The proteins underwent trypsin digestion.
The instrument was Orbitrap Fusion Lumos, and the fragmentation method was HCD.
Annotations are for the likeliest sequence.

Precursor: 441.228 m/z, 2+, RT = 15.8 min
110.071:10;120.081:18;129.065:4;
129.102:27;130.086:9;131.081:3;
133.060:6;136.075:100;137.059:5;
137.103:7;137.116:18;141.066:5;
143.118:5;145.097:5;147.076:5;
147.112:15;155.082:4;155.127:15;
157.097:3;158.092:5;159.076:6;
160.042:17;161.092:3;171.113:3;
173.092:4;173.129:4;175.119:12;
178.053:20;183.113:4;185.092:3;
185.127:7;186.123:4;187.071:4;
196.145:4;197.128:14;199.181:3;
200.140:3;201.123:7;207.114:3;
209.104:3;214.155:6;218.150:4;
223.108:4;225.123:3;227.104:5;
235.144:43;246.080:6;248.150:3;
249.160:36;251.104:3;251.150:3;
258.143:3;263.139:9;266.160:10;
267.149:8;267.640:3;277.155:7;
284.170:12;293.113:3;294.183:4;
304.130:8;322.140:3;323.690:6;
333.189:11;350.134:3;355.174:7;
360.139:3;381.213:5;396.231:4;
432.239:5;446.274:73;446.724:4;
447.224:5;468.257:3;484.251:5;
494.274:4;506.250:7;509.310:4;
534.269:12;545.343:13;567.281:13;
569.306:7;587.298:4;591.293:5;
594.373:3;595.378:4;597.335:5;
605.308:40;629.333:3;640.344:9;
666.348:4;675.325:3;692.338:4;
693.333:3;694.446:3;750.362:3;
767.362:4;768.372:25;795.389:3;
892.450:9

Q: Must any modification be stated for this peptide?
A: Yes. To be listed: a heavy SILAC label on K7.

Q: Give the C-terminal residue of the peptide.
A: Residue: lysine (K).

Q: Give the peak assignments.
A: Y immonium 136.08, y1-H2O 137.12, y1 155.13, a2 249.16, y2-H2O 266.16, y2-NH3 267.15, y4^2+ 267.64, b2 277.16, y2 284.17, internal YAS-H2O 304.13, internal YAS 322.14, y4 534.27, y5-H2O 587.30, y5 605.31, y6-H2O 750.36, y6 768.37

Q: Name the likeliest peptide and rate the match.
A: LYASYEK(+8)
Confidence: 0.98
Close rivals: none

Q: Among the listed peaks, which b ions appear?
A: b2.